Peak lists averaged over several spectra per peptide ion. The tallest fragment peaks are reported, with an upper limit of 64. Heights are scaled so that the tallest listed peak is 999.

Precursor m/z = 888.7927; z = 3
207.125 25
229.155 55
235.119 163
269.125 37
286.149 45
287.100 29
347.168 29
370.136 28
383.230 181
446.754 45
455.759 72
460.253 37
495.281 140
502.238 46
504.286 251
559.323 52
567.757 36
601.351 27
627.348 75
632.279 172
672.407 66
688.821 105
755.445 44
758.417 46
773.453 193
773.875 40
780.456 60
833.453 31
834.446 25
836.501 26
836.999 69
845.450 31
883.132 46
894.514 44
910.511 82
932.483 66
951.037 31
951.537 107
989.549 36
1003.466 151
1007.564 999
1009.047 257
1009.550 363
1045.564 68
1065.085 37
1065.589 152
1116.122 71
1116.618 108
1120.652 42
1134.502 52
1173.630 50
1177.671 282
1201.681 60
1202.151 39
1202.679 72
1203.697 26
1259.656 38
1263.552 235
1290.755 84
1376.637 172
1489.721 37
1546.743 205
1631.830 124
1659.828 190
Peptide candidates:
* E(-18.01)RPGVMFADM(+15.99)ELIGIPHTIVLGDR: 45%
* E(-18.01)RPGVM(+15.99)FADMELIGIPHTIVLGDR: 45%
Localization is not certain.
Species: Escherichia coli
Assigned peaks for the first candidate:
347.17 y_3
446.75 y_8-H2O++
455.76 y_8++
460.25 y_4
495.28 y_9-H2O++
504.29 y_9++
559.32 y_5
672.41 y_6
755.45 y_7-H2O
773.45 y_7
910.51 y_8
989.55 y_9-H2O
1007.56 y_9
1120.65 y_10
1177.67 y_11
1290.76 y_12

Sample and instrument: The sample originates from Escherichia coli. Peptide fragmentation: HCD.